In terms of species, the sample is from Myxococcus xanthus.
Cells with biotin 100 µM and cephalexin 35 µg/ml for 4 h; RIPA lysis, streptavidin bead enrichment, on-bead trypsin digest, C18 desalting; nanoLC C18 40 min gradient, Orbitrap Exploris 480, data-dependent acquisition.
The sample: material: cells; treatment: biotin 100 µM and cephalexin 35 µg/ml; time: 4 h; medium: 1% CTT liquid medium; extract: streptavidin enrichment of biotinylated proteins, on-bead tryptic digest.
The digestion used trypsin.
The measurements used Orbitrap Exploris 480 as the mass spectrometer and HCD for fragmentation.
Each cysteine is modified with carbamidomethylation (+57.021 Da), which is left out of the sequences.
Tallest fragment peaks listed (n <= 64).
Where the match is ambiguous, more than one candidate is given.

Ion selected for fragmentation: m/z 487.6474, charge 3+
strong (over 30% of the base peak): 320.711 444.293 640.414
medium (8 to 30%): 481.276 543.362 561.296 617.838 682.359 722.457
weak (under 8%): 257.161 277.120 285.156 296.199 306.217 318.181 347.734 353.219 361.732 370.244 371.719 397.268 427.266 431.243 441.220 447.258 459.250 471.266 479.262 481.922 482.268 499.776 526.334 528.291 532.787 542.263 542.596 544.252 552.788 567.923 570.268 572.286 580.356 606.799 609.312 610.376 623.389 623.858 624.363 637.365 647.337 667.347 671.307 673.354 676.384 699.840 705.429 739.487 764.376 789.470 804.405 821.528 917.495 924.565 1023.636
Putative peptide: LKPVVGQVPVGLVR
Probability correct: 0.99
Elemental formula: C68H121N19O16
Calculated mass: 1459.9239 Da
Precursor mass error: -2.4 ppm
Source protein: DNA primase (dnaG, P50070)
Species: Myxococcus xanthus
Residues whose order the peaks leave open: L1-K2, P3-V4, G6-Q7, G11-R14
What each peak is:
444.293	y4
543.362	y5
640.414	y6
320.711	y6(2+)
739.487	y7
370.244	y7(2+)
924.565	y9
1023.636	y10
610.376	y12(2+)
722.457	b7
361.732	b7(2+)
821.528	b8
257.161	y2-NH3
427.266	y4-NH3
526.334	y5-NH3
623.389	y6-NH3
705.429	b7-NH3
353.219	b7-NH3(2+)
285.156	internal VGQ
296.199	internal PVV
481.276	internal PVVGQ